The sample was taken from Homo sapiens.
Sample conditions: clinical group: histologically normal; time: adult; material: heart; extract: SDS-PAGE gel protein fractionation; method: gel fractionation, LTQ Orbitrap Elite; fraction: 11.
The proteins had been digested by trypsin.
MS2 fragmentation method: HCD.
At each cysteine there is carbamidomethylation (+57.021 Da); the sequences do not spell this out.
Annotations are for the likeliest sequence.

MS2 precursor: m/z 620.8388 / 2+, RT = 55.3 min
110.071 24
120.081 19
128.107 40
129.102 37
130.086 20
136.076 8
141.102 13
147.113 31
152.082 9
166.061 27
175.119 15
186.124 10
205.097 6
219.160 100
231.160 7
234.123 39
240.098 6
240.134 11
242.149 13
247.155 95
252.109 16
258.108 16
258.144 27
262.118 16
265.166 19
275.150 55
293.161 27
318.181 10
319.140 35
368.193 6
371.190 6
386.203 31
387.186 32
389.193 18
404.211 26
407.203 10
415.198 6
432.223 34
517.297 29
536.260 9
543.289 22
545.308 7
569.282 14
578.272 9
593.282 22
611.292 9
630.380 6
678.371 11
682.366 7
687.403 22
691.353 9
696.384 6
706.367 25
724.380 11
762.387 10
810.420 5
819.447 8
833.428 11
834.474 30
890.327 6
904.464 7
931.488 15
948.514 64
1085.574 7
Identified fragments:
| m/z | ion |
|---|---|
| 110.071 | Imm-H |
| 120.081 | Imm-F |
| 128.107 | a1 |
| 129.102 | y1-H2O |
| 130.086 | y1-NH3 |
| 147.113 | y1 |
| 205.097 | internal FG |
| 234.123 | internal NF-CO |
| 240.098 | internal QE-H2O |
| 242.149 | internal IQ |
| 252.109 | internal HN |
| 258.108 | internal QE |
| 258.144 | y2-H2O |
| 262.118 | internal NF |
| 265.166 | a2 |
| 275.150 | b2-H2O |
| 293.161 | b2 |
| 318.181 | internal FGL |
| 319.140 | internal NFG |
| 371.190 | internal IQE |
| 386.203 | y3-H2O |
| 387.186 | y3-NH3 |
| 389.193 | b3-H2O |
| 404.211 | y3 |
| 407.203 | b3 |
| 432.223 | internal NFGL |
| 517.297 | y4 |
| 536.260 | b4-H2O |
| 543.289 | y9^2+ |
| 593.282 | b5-H2O |
| 611.292 | b5 |
| 630.380 | y5 |
| 687.403 | y6 |
| 696.384 | a6 |
| 706.367 | b6-H2O |
| 724.380 | b6 |
| 819.447 | b7-H2O |
| 834.474 | y7 |
| 931.488 | y8-NH3 |
| 948.514 | y8 |
| 1085.574 | y9 |
Suggested sequence: (ac)-IHNFGLIQEK, 99%
Molecular formula: C57H89N15O16
Precursor mass error: +1.5 ppm
Explained intensity: 69%
Cleavages seen: 8 of 9
Protein: Very long-chain specific acyl-CoA dehydrogenase, mitochondrial (ACADVL, P49748)
Protein positions: 373-382
Species: Homo sapiens
Precursor neutral mass: 1239.663 Da
Residues the ladder does not order: Q8-E9